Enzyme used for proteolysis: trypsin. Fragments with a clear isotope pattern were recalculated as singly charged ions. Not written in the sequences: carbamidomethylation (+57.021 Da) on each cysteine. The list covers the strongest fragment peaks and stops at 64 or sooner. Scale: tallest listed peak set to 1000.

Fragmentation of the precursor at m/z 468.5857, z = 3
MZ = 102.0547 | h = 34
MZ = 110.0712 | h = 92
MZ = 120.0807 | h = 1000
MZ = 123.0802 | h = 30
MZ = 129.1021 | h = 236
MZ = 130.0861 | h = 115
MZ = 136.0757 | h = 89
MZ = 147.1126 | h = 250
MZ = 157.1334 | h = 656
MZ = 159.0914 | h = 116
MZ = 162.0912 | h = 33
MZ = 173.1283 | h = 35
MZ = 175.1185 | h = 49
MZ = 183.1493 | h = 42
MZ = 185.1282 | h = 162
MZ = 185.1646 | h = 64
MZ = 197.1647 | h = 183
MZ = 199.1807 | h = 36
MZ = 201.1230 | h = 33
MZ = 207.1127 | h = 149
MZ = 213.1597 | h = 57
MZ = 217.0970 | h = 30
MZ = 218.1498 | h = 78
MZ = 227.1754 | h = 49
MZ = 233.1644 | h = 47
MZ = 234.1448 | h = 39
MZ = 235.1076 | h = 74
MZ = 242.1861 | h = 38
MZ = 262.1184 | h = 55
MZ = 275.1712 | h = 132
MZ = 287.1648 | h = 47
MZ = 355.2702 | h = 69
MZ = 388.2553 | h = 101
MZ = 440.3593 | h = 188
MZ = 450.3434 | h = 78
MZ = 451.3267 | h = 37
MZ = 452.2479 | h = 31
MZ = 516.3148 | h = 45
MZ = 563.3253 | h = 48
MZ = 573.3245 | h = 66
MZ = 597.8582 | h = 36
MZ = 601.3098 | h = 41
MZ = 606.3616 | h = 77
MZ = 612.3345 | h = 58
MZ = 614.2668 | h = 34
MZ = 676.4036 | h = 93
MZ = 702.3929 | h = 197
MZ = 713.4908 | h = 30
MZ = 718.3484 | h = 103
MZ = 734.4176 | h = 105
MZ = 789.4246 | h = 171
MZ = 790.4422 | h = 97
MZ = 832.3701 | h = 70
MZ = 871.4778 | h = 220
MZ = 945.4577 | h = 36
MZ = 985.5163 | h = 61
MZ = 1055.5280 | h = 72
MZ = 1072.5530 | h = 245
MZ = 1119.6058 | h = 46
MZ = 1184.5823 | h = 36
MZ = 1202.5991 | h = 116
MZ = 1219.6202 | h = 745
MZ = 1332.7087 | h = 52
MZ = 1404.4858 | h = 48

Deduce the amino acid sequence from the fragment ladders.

In neutral form, the 3+ precursor at m/z 468.5857 has a mass of 1402.735 Da.

y series from the C-terminal end, starting value H2O + H+ (19.018):
y1 147.1126: +128.0948 = K
y2 218.1498: +71.0372 = A
y3 275.1712: +57.0214 = G
y4 388.2553: +113.0841 = L/I
y6 606.3616: +218.1063 = possibly A + F
y7 734.4176: +128.0560 = Q
y8 871.4778: +137.0602 = H
y9 985.5163: +114.0385 = N
y10 1072.5530: +87.0367 = S
y11 1219.6202: +147.0672 = F
y12 1332.7087: +113.0885 = L/I
MH+ minus the last y ion: 71.03 = A

Beginning at a proton (1.007), read the b ions from the N-terminus:
b2 185.1282: +184.1209 = possibly A + L/I
b ion 945.4577: +760.3295 = residues not identified by this step

Given the precursor mass, the b ion at 945.4577 and the y ion at 606.3616 break bonds that are 147.07 apart: F
Given the precursor mass, the b ion at 945.4577 and the y ion at 388.2553 break bonds that are 71.04 apart: A

Peptide matched to the spectrum: ALFSNHQFAIGAK, computed mass 1402.736 Da. The ladders do not distinguish L from I.

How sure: 99%
Peak labels: 147.1126: y(1) | 218.1498: y(2) | 275.1712: y(3) | 388.2553: y(4) | 606.3616: y(6) | 734.4176: y(7) | 871.4778: y(8) | 985.5163: y(9) | 1072.5530: y(10) | 1219.6202: y(11) | 1332.7087: y(12) | 185.1282: b(2) | 945.4577: b(8) | 129.1021: y(1)-H2O | 130.0861: y(1)-NH3 | 201.1230: y(2)-NH3 | 1055.5280: y(10)-NH3 | 1202.5991: y(11)-NH3 | 601.3098: y(11)-H2O^2 | 157.1334: a(2) | 207.1127: int. FS-CO | 217.0970: int. FS-H2O | 235.1076: int. FS | 110.0712: imm H | 120.0807: imm F